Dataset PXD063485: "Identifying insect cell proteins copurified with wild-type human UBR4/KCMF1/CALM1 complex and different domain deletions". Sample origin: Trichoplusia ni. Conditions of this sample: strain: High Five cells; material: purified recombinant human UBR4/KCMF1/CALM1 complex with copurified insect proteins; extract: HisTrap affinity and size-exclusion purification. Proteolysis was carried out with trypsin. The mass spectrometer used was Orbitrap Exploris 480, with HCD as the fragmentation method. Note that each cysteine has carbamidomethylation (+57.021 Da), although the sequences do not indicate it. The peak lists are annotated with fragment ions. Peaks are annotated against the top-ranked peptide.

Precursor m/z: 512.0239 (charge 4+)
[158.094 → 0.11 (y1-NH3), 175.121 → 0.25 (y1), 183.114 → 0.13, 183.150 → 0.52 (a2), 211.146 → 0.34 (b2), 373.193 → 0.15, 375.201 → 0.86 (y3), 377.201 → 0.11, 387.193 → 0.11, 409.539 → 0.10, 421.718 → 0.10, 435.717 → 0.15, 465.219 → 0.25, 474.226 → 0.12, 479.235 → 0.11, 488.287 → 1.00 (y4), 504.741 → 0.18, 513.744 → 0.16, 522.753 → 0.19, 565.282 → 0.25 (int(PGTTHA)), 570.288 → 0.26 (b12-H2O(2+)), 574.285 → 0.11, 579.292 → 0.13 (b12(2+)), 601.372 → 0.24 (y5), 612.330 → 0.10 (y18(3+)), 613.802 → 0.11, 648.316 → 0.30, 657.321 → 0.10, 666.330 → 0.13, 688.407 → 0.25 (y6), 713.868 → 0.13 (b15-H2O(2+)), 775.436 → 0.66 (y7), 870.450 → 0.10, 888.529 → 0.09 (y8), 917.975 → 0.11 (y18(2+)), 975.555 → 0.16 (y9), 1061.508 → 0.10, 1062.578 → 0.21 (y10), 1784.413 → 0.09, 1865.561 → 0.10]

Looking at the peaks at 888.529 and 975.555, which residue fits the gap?
The match is serine (S): gap 87.026, residue mass 87.032.

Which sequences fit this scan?
LPPGTTHAAHSSISSLLAER - 99%